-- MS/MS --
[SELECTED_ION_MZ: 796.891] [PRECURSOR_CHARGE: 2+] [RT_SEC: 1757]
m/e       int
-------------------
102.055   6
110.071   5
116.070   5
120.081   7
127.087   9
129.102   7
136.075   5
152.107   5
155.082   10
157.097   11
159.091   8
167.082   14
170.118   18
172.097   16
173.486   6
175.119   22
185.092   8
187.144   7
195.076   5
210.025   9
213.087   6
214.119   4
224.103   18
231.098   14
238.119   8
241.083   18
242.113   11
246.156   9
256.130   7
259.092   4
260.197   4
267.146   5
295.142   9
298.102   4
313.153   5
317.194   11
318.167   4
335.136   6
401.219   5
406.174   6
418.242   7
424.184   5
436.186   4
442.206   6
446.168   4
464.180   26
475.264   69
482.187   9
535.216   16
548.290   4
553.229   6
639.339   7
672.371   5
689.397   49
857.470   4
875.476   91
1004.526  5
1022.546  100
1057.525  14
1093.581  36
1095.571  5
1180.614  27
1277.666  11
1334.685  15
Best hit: EEGPSAFWK[+86.0368]GTAAR
Probability correct: 90%
Alternative assignments: none close
Mods: hydroxyisobutyrylation on K9
Elemental formula: C71H105N19O23
Theoretical neutral mass: 1591.7631 Da
Share of listed intensity explained: 75%
Cleavages seen: 12 of 13
Protein: Electrogenic aspartate/glutamate antiporter SLC25A12, mitochondrial (Slc25a12, Q8BH59)
Species: Mus musculus
Neutral mass: 1591.767 Da
Residues the ladder does not order: none
Peaks accounted for: 102.055 [a1]; 120.081 [Imm-F]; 127.087 [internal GP-CO]; 155.082 [internal GP]; 157.097 [internal PS-CO]; 159.091 [Imm-W]; 167.082 [internal PS-H2O]; 175.119 [y1]; 185.092 [internal PS]; 224.103 [internal GPS-H2O]; 231.098 [a2]; 238.119 [internal PSA-H2O]; 241.083 [b2-H2O]; 242.113 [internal GPS]; 246.156 [y2]; 256.130 [internal PSA]; 259.092 [b2]; 298.102 [b3-H2O]; 313.153 [internal GPSA]; 317.194 [y3]; 401.219 [y4-NH3]; 418.242 [y4]; 475.264 [y5]; 482.187 [b5-H2O]; 548.290 [internal FWK[+86.0368]]; 553.229 [b6-H2O]; 639.339 [y11^2+]; 672.371 [y6-NH3]; 689.397 [y6]; 857.470 [y7-H2O]; 875.476 [y7]; 1004.526 [y8-H2O]; 1022.546 [y8]; 1093.581 [y9]; 1180.614 [y10]; 1277.666 [y11]; 1334.685 [y12]

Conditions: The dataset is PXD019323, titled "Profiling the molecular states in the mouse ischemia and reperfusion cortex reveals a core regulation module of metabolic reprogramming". The sample comes from Mus musculus. The protease used was trypsin. MS2 spectra: HCD, acquired on Q Exactive Plus.